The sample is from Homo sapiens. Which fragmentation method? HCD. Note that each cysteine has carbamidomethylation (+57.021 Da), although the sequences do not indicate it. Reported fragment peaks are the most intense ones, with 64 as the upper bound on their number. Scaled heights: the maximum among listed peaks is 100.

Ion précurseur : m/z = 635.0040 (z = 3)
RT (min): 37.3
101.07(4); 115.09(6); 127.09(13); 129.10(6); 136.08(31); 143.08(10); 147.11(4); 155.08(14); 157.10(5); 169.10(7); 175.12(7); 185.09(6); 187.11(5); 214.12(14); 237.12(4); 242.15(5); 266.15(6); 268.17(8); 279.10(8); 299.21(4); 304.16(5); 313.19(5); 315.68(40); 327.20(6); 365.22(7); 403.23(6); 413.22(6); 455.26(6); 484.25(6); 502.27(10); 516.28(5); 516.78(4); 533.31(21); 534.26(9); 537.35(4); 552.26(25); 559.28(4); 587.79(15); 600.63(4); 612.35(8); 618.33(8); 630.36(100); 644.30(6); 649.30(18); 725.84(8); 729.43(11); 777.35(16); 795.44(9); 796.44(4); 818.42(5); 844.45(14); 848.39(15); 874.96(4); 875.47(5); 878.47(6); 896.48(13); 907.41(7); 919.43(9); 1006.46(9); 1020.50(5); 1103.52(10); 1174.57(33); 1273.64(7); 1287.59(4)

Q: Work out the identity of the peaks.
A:
mz,ion
147.11,y1 +K
365.22,y3 +FA
533.31,y5 +PA
630.36,y6 +P
315.68,y6^2+
729.43,y7 +V
844.45,y8 +D
818.42,y14^2+
874.96,y15^2+ +L
155.08,b2 +GP
268.17,b3 +L
537.35,b5 +LR
896.48,b8 +EET
1174.57,b10 +YD
587.79,b10^2+
1273.64,b11 +V
129.10,y1-H2O
516.28,y5-NH3
878.47,b8-H2O
127.09,a2
169.10,int(PA)
266.15,int(PPA)
279.10,int(YD)
413.22,int(PPAF)
484.25,int(PPAFA)
136.08,immonium Y
875.47,y15^2+ isotope

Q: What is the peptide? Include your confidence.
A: GPLLREETYDVPPAFAK
Confidence in the match: 99%